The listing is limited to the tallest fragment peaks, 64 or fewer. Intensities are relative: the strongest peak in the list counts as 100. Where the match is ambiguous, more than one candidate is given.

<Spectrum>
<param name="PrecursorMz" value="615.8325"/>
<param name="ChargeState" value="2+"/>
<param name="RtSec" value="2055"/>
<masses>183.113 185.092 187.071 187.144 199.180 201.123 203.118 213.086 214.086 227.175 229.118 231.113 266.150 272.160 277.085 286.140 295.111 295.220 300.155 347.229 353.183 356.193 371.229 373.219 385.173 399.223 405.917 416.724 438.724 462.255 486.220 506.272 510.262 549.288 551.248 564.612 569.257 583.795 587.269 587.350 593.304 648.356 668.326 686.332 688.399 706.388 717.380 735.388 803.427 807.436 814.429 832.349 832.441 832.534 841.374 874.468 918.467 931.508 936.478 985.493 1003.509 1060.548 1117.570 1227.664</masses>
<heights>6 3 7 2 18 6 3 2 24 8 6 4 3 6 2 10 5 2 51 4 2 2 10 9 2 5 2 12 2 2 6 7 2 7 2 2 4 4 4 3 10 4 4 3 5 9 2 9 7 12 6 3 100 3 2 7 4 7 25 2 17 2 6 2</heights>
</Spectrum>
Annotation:
347.229 y3 +TVK
462.255 y4 +D
549.288 y5 +S
648.356 y6 +V
735.388 y7 +S
832.441 y8 +P
416.724 y8++
931.508 y9 +V
1060.548 y10 +E
1117.570 y11 +G
300.155 b3 +LGE
399.223 b4 +V
717.380 y7-H2O
814.429 y8-H2O
272.160 a3
371.229 a4
183.113 int TV-H2O
185.092 int PS
187.071 int GE
201.123 int TV
229.118 int EV
286.140 int GEV
486.220 int PSVSD
587.269 int PSVSDT
Sequence: LGEVPSVSDTVK [0.99]
PTMs: none
Chemical formula: C53H91N13O20
Monoisotopic mass: 1229.6503 Da
Error: +0.1 ppm
Source protein: CBS domain protein (CT2000, Q8KAZ8)
Location: 402-413
Taxon: Chlorobaculum tepidum
Another precursor seems to contribute: FM(ox)ETLSPYAR [z=2] - b2 295.111, y4 506.272, y5 593.304, y6 706.388, y7 807.436, y8 936.478

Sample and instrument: Organism: Chlorobaculum tepidum TLS. Experimental condition: material: extracellular sulfur globules; time: 20 hours post incubation. Digestion enzyme: trypsin. Fragmentation was done with HCD.